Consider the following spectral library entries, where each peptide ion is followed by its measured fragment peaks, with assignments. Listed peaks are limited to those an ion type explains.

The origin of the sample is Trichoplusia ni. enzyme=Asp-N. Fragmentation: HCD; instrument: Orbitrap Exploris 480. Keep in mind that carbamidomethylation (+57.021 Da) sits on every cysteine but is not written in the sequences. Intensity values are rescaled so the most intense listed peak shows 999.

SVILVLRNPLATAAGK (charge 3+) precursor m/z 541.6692
  129.102 ; intensité 178 y1-H2O
  130.087 ; intensité 72 y1-NH3
  147.113 ; intensité 99 y1
  159.113 ; intensité 999 a2
  187.108 ; intensité 461 b2
  199.181 ; intensité 92 int(IL-CO)
  204.134 ; intensité 198 y2
  227.176 ; intensité 101 int(IL)
  275.172 ; intensité 147 y3
  300.193 ; intensité 155 b3
  346.210 ; intensité 94 y4
  413.277 ; intensité 52 b4
  447.258 ; intensité 83 y5
  518.294 ; intensité 123 y6
  556.334 ; intensité 140 y11^2+
  605.868 ; intensité 427 y12^2+
  662.409 ; intensité 408 y13^2+
  718.952 ; intensité 379 y14^2+
Certainty: high

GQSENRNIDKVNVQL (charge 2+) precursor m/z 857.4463
  169.061 ; intensité 102 b2-NH3
  186.087 ; intensité 244 b2
  186.124 ; intensité 190 int(VN-CO)
  214.119 ; intensité 264 int(VN)
  228.134 ; intensité 178 int(NI)
  242.150 ; intensité 386 y2-H2O
  243.134 ; intensité 327 y2-NH3
  244.129 ; intensité 84 int(DK)
  260.161 ; intensité 346 y2
  313.187 ; intensité 73 int(VNV)
  342.177 ; intensité 133 int(NVQ)
  359.229 ; intensité 67 y3
  473.272 ; intensité 58 y4
  563.270 ; intensité 54 b10-NH3^2+
  571.781 ; intensité 85 b10^2+
  612.311 ; intensité 674 b11-H2O^2+
  621.317 ; intensité 401 b11^2+
  669.330 ; intensité 53 b12-H2O^2+
  669.827 ; intensité 198 b12-NH3^2+
  672.307 ; intensité 80 b6
  678.337 ; intensité 635 b12^2+
  700.436 ; intensité 102 y6
  719.361 ; intensité 150 b13-NH3^2+
  727.872 ; intensité 457 b13^2+
  782.895 ; intensité 76 b14-H2O^2+
  783.389 ; intensité 188 b14-NH3^2+
  786.349 ; intensité 142 b7
  791.901 ; intensité 224 b14^2+
  848.937 ; intensité 292 precursor-NH3^2+
  871.441 ; intensité 146 a8
  899.435 ; intensité 386 b8
  996.451 ; intensité 57 b9-H2O
  997.436 ; intensité 93 b9-NH3
  1014.461 ; intensité 999 b9
  1142.558 ; intensité 468 b10
  1213.628 ; intensité 215 a11
  1223.610 ; intensité 90 b11-H2O
  1241.625 ; intensité 448 b11
  1338.649 ; intensité 63 b12-NH3
  1355.669 ; intensité 255 b12
  1426.742 ; intensité 171 a13
  1454.732 ; intensité 181 b13
  1528.816 ; intensité 52 y13
Certainty: high

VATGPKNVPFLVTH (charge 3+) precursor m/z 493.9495
  143.118 ; intensité 355 a2
  156.077 ; intensité 999 y1
  159.077 ; intensité 93 int(TG)
  171.113 ; intensité 307 b2
  213.161 ; intensité 75 int(LV)
  217.134 ; intensité 195 int(PF-CO)
  226.155 ; intensité 154 int(PK)
  239.114 ; intensité 269 y2-H2O
  245.129 ; intensité 277 int(PF)
  257.125 ; intensité 662 y2
  356.194 ; intensité 176 y3
  357.203 ; intensité 271 y6^2+
  358.212 ; intensité 225 int(PFL)
  384.226 ; intensité 87 b8^2+
  457.284 ; intensité 76 int(VPFL)
  469.277 ; intensité 213 y4
  554.331 ; intensité 115 b6
  616.348 ; intensité 178 y5
  650.365 ; intensité 260 b7-H2O
  668.373 ; intensité 487 b7
  713.401 ; intensité 338 y6
  739.443 ; intensité 72 a8
  749.437 ; intensité 61 b8-H2O
  767.442 ; intensité 380 b8
Certainty: high